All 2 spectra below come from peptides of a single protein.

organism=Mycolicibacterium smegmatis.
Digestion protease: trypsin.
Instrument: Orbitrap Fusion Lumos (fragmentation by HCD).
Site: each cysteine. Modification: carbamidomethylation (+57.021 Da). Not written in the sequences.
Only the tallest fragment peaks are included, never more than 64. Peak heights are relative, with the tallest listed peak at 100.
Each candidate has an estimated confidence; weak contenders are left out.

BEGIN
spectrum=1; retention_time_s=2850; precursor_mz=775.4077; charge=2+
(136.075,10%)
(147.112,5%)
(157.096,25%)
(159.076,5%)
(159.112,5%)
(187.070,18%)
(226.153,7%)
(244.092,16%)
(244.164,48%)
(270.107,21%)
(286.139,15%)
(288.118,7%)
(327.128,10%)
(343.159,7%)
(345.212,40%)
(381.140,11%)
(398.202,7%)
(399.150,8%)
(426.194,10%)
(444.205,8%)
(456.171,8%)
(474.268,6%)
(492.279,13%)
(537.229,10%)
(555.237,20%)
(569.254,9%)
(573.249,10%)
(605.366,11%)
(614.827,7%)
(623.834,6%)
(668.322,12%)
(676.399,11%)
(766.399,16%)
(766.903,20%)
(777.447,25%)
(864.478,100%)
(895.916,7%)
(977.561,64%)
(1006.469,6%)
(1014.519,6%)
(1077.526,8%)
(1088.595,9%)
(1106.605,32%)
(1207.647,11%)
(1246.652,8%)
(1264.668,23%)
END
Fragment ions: 147.112: y1; 157.096: b2; 159.076: int GT; 187.070: int GE; 226.153: y2-H2O; 244.092: int GEG; 244.164: y2; 270.107: int EGT-H2O; 286.139: b3; 288.118: int EGT; 343.159: b4; 345.212: y3; 426.194: b5-H2O; 444.205: b5; 474.268: y4-H2O; 492.279: y4; 555.237: b6-H2O; 573.249: b6; 605.366: y5; 623.834: y12-H2O^2; 668.322: b7-H2O; 676.399: y6; 766.399: parent-H2O^2; 766.903: parent-H2O^2 M+1; 777.447: y7; 864.478: y8; 977.561: y9; 1088.595: y10-H2O; 1106.605: y10; 1207.647: y11; 1246.652: y12-H2O; 1264.668: y12
Best hit: VGEGTEISTALFTPK
Est. probability: 0.99
Also possible: none

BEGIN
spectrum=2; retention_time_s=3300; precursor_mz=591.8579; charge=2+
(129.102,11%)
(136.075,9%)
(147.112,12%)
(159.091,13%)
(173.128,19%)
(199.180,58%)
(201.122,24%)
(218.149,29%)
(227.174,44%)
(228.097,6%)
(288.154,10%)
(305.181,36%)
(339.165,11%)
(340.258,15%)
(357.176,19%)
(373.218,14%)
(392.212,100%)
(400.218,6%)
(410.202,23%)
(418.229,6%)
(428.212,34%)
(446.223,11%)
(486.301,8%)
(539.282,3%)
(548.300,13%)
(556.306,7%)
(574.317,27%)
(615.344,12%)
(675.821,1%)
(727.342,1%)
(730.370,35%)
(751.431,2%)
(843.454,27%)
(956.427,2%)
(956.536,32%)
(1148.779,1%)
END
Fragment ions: 199.180: a2; 227.174: b2; 340.258: b3; 357.176: y6-NH3^2; 373.218: y3; 486.301: y4; 615.344: y5; 730.370: y6; 843.454: y7; 956.536: y8
Best hit: LILLDELPTR
Est. probability: 0.99
Also possible: none

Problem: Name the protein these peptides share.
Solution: Non-ribosomal peptide synthase (MSMEI_5978, I7GFG5).

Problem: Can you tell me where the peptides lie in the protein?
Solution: LILLDELPTR (474-483), VGEGTEISTALFTPK (954-968).

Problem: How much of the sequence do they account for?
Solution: Of 1311 residues, they cover 25 (2%).